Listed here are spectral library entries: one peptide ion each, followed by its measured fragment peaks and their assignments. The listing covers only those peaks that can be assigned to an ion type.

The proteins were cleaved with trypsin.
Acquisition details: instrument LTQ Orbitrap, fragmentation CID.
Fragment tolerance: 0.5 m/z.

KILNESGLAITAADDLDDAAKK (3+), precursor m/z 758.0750
mass=417.42;height=179 [y(4)]
mass=531.50;height=137 [y(10)++]
mass=532.42;height=380 [y(5)]
mass=533.61;height=169 [y(5) isotope]
mass=567.00;height=186 [y(11)++]
mass=647.50;height=238 [y(6)]
mass=838.31;height=349 [y(17)++]
mass=871.35;height=133 [b(17)++]
mass=875.51;height=356 [y(8)]
mass=926.64;height=707 [b(9)]
mass=927.80;height=252 [b(9) isotope]
mass=959.90;height=582 [y(19)++]
mass=990.57;height=474 [y(9)]
mass=991.76;height=205 [y(9) isotope]
mass=1016.43;height=999 [y(20)++]
mass=1039.69;height=374 [b(10)]
mass=1040.77;height=177 [b(10) isotope]
mass=1061.55;height=505 [y(10)]
mass=1062.55;height=365 [y(10) isotope]
mass=1072.91;height=903 [y(21)++]
mass=1132.59;height=358 [y(11)]
mass=1133.69;height=152 [y(11) isotope]
mass=1140.77;height=118 [b(11)]
mass=1233.58;height=283 [y(12)]
mass=1234.72;height=255 [y(12) isotope]
Estimated probability: 99%

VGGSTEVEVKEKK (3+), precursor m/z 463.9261
mass=157.03;height=24 [b(2)]
mass=430.36;height=30 [y(7)++]
mass=545.33;height=42 [y(9)++]
mass=558.56;height=26 [b(11)++]
mass=589.03;height=37 [y(10)++]
mass=608.59;height=98 [y(11)-H2O++ or y(11)-NH3++]
mass=617.65;height=557 [y(11)++]
mass=637.14;height=182 [y(12)-H2O++ or y(12)-NH3++]
mass=646.11;height=999 [y(12)++]
Estimated probability: 99%

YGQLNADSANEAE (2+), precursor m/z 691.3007
mass=219.12;height=136 [y(2)]
mass=349.15;height=87 [b(3)]
mass=462.20;height=492 [y(4)]
mass=533.22;height=119 [y(5)]
mass=576.41;height=269 [b(5)]
mass=577.21;height=86 [b(5) isotope]
mass=620.35;height=232 [y(6)]
mass=630.38;height=147 [b(6)-NH3]
mass=647.40;height=433 [b(6)]
mass=682.16;height=417 [prec-H2O++]
mass=735.41;height=354 [y(7)]
mass=762.34;height=440 [b(7)]
mass=806.38;height=238 [y(8)]
mass=849.43;height=211 [b(8)]
mass=920.37;height=999 [y(9)]
mass=1033.69;height=238 [y(10)]
mass=1034.52;height=324 [b(10)]
mass=1163.57;height=765 [b(11)]
mass=1217.64;height=138 [b(12)-NH3]
mass=1234.51;height=893 [b(12)]
Estimated probability: 99%

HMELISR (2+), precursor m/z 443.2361
mass=241.15;height=36 [a(2)]
mass=262.28;height=40 [y(2)]
mass=269.09;height=476 [b(2)]
mass=375.23;height=81 [y(3)]
mass=380.20;height=131 [b(3)-H2O]
mass=398.19;height=53 [b(3)]
mass=434.19;height=325 [prec-H2O++]
mass=488.39;height=231 [y(4)]
mass=489.51;height=43 [y(4) isotope]
mass=511.31;height=32 [b(4)]
mass=617.43;height=999 [y(5)]
mass=618.42;height=212 [y(5) isotope]
mass=624.45;height=58 [b(5)]
mass=748.41;height=605 [y(6)]
mass=749.50;height=154 [y(6) isotope]
Estimated probability: 95%